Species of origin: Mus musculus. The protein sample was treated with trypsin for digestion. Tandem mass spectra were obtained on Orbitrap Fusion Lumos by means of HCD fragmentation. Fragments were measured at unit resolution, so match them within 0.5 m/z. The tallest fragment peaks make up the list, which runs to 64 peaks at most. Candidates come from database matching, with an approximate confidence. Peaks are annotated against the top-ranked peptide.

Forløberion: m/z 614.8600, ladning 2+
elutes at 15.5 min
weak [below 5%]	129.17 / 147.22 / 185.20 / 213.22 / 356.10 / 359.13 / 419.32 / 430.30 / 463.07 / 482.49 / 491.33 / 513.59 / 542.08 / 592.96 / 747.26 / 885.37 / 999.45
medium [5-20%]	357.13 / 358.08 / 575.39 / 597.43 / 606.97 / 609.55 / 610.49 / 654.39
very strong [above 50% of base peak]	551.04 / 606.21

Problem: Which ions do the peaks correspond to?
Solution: 147.22 y1 +K, 419.32 y4 +NTG, 575.39 y5 +R, 213.22 b2 +IV, 482.49 b4 +IR, 654.39 b6 +GD, 513.59 b9 2+ +RNT, 542.08 b10 2+ +G, 129.17 y1-H2O, 185.20 a2, 606.21 prec-H2O 2+

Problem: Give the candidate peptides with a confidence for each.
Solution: IVIRGDRNTGK
Chance of being right: 0.99
Lower-ranked matches: -

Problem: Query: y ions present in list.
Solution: y1, y4 and y5.

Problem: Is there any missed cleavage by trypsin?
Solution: n = 2; after R4 and R7.

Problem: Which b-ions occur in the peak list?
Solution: b2, b4, b6, b9 and b10.